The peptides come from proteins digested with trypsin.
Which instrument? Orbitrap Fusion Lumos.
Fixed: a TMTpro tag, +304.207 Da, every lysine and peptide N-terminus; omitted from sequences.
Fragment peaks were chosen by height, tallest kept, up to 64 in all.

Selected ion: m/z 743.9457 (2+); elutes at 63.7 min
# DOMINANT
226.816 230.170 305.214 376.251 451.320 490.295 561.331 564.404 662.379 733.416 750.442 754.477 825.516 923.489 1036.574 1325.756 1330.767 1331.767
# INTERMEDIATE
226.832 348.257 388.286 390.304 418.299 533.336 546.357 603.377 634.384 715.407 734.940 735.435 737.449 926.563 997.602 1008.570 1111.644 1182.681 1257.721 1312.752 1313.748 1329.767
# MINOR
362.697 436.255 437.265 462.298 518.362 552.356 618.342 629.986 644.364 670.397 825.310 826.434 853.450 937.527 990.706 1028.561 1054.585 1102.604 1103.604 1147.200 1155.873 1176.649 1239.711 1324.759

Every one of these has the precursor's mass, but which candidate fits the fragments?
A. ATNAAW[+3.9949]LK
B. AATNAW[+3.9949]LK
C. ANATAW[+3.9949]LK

ANATAW[+3.9949]LK, listed as C.

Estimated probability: 90%
Explained peaks:
- y1+, 451.320
- b6+, 923.489
- y3+, 754.477
- b4+, 662.379
- b1+, 376.251
- intact tag, 305.214
- b7+, 1036.574
- y2+, 564.404
- y4+, 825.516
- b5+, 733.416
- b3+, 561.331
- b2+, 490.295
- y5+, 926.563
- y3-NH3+, 737.449
- y7+, 1111.644
- precursor-NH3++, 735.435
- y6+, 997.602
- precursor-H2O++, 734.940
- a3+, 533.336
- b5-H2O+, 715.407
- a1+, 348.257
- a4+, 634.384
- a2+, 462.298
- b4-H2O+, 644.364